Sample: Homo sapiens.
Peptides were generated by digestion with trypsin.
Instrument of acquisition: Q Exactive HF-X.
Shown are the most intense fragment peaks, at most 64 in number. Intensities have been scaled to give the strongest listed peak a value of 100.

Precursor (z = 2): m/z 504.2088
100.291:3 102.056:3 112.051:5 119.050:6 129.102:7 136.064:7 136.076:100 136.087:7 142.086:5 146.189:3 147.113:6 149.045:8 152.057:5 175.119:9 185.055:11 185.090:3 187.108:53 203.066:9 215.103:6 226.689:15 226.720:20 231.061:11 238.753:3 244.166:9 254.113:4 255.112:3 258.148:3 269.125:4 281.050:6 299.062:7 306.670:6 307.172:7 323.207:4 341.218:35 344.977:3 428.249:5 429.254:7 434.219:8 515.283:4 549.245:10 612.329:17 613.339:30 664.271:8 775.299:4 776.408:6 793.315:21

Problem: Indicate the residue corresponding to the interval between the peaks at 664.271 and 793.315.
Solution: The spacing comes out at 129.044. That corresponds to glutamate (E), residue mass 129.043.

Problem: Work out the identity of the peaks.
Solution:
m/z 175.119: y1 +R
m/z 434.219: y3 +MQ
m/z 549.245: y4 +D
m/z 664.271: y5 +D
m/z 793.315: y6 +E
m/z 215.103: b2 +DV
m/z 775.299: y6-H2O
m/z 187.108: a2
m/z 102.056: immonium E

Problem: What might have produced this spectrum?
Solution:
#1 DVEDDMQR (near certain)